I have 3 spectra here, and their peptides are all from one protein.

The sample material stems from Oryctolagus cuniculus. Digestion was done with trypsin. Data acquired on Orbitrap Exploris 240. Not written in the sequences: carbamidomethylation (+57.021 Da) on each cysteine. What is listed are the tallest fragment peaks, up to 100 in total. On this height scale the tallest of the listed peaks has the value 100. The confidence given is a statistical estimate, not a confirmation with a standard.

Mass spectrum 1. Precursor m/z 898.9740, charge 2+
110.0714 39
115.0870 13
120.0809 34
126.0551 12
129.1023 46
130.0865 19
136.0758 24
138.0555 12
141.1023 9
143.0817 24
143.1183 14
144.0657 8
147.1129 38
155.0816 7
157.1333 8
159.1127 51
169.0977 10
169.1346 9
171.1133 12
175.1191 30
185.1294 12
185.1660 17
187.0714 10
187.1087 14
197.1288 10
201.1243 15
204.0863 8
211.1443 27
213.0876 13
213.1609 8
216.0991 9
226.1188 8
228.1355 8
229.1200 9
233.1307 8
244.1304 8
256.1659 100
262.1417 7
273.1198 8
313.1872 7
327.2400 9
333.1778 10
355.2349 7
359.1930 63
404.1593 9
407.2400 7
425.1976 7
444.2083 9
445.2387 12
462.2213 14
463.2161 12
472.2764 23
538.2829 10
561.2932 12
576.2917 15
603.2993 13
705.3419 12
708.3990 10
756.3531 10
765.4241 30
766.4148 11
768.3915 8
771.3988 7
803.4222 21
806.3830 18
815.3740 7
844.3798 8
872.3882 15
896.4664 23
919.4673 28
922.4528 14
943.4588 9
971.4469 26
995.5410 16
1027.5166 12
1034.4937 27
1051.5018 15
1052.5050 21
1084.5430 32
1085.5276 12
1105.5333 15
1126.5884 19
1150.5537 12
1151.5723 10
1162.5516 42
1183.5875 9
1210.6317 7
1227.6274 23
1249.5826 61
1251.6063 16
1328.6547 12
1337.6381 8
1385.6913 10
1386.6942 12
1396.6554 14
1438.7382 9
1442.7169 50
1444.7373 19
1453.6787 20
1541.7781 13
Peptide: AALVGGTTMVMGHVLPDK (secure)
Marked peaks:
110.0714 → imm(H)
115.0870 → a_2+
129.1023 → y_1-H2O+
130.0865 → y_1-NH3+
143.0817 → b_2+
147.1129 → y_1+
216.0991 → GGT internal
244.1304 → y_2-H2O+
256.1659 → b_3+
262.1417 → y_2+
327.2400 → a_4+
355.2349 → b_4+
359.1930 → y_3+
407.2400 → GHVL internal
425.1976 → VMGH internal
472.2764 → y_4+
708.3990 → y_6+
765.4241 → y_7+
771.3988 → y_15++
896.4664 → y_8+
995.5410 → y_9+
1126.5884 → y_10+
1227.6274 → y_11+
1328.6547 → y_12+
1385.6913 → y_13+
1386.6942 → y_13+ isotope
1438.7382 → b_15+
1442.7169 → y_14+
1541.7781 → y_15+

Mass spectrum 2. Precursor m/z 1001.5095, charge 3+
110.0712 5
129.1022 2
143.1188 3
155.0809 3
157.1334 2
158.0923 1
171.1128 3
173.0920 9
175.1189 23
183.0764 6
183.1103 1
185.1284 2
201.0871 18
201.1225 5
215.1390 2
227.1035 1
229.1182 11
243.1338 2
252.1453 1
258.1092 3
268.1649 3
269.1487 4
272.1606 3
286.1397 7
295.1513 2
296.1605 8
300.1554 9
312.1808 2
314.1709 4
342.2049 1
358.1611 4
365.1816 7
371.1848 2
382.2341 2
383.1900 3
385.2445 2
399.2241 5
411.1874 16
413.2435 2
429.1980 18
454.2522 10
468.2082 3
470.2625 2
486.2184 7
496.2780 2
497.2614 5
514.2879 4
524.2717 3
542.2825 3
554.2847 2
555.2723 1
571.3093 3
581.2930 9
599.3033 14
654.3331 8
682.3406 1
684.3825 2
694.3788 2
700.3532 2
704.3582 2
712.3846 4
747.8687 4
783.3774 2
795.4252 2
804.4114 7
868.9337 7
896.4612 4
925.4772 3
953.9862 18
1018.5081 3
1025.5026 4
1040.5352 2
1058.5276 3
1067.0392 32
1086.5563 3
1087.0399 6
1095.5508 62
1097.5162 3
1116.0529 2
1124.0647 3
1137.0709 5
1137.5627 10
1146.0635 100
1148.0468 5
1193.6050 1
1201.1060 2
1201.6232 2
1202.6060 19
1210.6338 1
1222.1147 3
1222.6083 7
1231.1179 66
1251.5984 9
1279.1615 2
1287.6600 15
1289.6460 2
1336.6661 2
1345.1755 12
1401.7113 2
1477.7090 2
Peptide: EALDLGITGPEGIEISRPEELEAEAAHR (secure)
Marked peaks:
110.0712 → imm(H)
143.1188 → LG-CO internal
155.0809 → GP internal
157.1334 → AL-CO internal
158.0923 → y_1-NH3+
171.1128 → LG internal
173.0920 → a_2+
175.1189 → y_1+
183.0764 → b_2-H2O+
185.1284 → AL internal
201.0871 → b_2+
201.1225 → IS internal
215.1390 → IT internal
227.1035 → PE internal
229.1182 → LD internal
243.1338 → IE internal
272.1606 → GIT internal
286.1397 → DLG internal
295.1513 → y_2-NH3+
296.1605 → b_3-H2O+
300.1554 → ALD internal
312.1808 → y_2+
314.1709 → b_3+
342.2049 → LDL internal
383.1900 → y_7-H2O++
385.2445 → LGIT internal
399.2241 → LDLG internal
411.1874 → b_4-H2O+
429.1980 → b_4+
454.2522 → y_4+
514.2879 → a_5+
524.2717 → b_5-H2O+
542.2825 → b_5+
571.3093 → a_6+
581.2930 → b_6-H2O+
599.3033 → b_6+
654.3331 → y_6+
694.3788 → b_7-H2O+
704.3582 → y_12++
712.3846 → b_7+
747.8687 → y_13++
783.3774 → y_7+
795.4252 → b_8-H2O+
804.4114 → y_14++
868.9337 → y_15++
896.4612 → y_8+
925.4772 → y_16++
953.9862 → y_17++
1018.5081 → y_18++
1025.5026 → y_9+
1058.5276 → y_19-NH3++
1067.0392 → y_19++
1087.0399 → y_20-NH3++
1095.5508 → y_20++
1137.0709 → y_21-H2O++
1137.5627 → y_21-NH3++
1146.0635 → y_21++
1193.6050 → y_22-H2O++
1202.6060 → y_22++
1222.1147 → y_23-H2O++
1222.6083 → y_23-NH3++
1231.1179 → y_23++
1251.5984 → y_11+
1279.1615 → y_24-NH3++
1287.6600 → y_24++
1336.6661 → y_25-NH3++
1345.1755 → y_25++
1401.7113 → y_26++
1477.7090 → y_13-NH3+

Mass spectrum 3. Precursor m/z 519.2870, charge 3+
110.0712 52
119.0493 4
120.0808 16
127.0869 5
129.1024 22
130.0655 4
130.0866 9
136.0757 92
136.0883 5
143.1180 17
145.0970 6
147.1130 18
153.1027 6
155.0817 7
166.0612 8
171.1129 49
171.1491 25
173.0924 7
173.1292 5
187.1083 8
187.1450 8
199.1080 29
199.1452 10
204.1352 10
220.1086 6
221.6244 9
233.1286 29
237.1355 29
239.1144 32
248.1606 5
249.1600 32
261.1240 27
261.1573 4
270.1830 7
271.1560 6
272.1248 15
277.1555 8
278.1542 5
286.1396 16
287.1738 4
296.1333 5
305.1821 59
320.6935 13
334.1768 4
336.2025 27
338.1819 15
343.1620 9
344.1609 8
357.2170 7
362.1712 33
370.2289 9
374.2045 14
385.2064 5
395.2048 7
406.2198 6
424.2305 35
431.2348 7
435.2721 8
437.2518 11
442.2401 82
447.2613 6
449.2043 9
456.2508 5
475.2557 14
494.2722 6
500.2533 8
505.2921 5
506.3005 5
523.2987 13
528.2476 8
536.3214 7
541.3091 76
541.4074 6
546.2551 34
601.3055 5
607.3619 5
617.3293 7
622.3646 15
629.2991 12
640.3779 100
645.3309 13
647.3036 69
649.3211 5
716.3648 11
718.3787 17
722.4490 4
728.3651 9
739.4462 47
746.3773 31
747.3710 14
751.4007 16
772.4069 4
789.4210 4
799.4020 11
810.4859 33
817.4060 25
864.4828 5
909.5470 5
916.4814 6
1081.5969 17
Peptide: TPYLGDVAVVVHTGK (probable)
Marked peaks:
110.0712 → imm(H)
129.1024 → y_1-H2O+
130.0866 → y_1-NH3+
136.0757 → imm(Y)
147.1130 → y_1+
171.1129 → a_2+
171.1491 → VV-CO internal
187.1083 → y_2-NH3+
199.1080 → b_2+
199.1452 → VV internal
204.1352 → y_2+
221.6244 → y_4++
233.1286 → PY-CO internal
237.1355 → VH internal
239.1144 → HT internal
249.1600 → YL-CO internal
261.1240 → PY internal
270.1830 → VAV internal
271.1560 → y_5++
272.1248 → GDV internal
277.1555 → YL internal
286.1396 → LGD internal
287.1738 → y_3-H2O+
296.1333 → HTG internal
305.1821 → y_3+
320.6935 → y_6++
334.1768 → a_3+
336.2025 → VVH internal
338.1819 → VHT internal
343.1620 → GDVA internal
344.1609 → b_3-H2O+
362.1712 → b_3+
370.2289 → y_7++
374.2045 → PYL internal
385.2064 → LGDV internal
395.2048 → VHTG internal
424.2305 → y_4-H2O+
435.2721 → VVVH internal
437.2518 → VVHT internal
442.2401 → y_4+
447.2613 → a_4+
449.2043 → YLGD internal
475.2557 → b_4+
523.2987 → y_5-H2O+
541.3091 → y_5+
546.2551 → PYLGD internal
617.3293 → b_12-H2O++
622.3646 → y_6-H2O+
629.2991 → b_6-H2O+
640.3779 → y_6+
647.3036 → b_6+
718.3787 → a_7+
728.3651 → b_7-H2O+
739.4462 → y_7+
746.3773 → b_7+
799.4020 → b_8-H2O+
810.4859 → y_8+
817.4060 → b_8+
909.5470 → y_9+
916.4814 → b_9+
1081.5969 → y_11+

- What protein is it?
  Dihydropyrimidinase-related protein 5 (DPYSL5, A0A5F9DL31).

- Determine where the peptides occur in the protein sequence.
  AALVGGTTMVMGHVLPDK (186-203), EALDLGITGPEGIEISRPEELEAEAAHR (302-329), TPYLGDVAVVVHTGK (588-602).

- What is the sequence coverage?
  61/662 residues (9%).